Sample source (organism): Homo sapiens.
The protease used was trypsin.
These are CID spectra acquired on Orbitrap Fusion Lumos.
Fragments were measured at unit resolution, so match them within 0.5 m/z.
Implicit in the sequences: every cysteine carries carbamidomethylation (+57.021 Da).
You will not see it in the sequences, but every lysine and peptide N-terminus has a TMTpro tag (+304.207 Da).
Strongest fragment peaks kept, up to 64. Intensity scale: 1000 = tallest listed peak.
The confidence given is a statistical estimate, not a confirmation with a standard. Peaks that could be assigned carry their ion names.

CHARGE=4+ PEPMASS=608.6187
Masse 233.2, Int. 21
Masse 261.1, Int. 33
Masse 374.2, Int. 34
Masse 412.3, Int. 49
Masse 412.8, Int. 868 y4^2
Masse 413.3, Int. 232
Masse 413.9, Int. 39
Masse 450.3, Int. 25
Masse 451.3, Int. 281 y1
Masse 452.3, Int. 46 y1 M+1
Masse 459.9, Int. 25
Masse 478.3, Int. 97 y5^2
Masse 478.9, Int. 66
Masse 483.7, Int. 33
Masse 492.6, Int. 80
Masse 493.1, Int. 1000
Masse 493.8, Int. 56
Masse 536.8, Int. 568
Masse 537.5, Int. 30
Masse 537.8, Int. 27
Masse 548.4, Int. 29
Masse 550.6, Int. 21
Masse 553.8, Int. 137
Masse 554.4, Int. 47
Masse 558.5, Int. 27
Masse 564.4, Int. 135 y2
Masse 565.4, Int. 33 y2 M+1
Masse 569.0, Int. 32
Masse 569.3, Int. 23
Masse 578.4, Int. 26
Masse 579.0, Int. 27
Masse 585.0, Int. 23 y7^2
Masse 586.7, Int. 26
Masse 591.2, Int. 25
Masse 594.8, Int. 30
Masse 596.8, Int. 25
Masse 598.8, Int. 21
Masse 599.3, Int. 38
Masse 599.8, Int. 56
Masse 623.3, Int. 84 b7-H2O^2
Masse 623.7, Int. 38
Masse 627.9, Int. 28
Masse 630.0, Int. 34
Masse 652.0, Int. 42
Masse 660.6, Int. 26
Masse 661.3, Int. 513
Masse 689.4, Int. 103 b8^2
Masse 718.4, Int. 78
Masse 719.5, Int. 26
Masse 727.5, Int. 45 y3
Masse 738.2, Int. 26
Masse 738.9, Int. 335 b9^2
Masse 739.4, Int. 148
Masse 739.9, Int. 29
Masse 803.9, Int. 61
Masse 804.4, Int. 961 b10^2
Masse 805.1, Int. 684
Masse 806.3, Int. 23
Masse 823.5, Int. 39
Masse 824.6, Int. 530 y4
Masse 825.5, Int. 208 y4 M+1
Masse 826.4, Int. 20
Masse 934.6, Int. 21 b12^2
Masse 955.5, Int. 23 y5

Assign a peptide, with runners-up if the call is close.
#1 KAVDAGLNVMPYIK | 0.99

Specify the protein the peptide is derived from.
Cytoplasmic aconitate hydratase (ACO1, P21399), residues 455 to 468.

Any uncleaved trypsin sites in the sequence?
Yes, 1; the enzyme did not cut after K1.

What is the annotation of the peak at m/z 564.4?
The annotation at m/z 564.4 is y2, which stands for the last 2 residues (IK), charge 1+.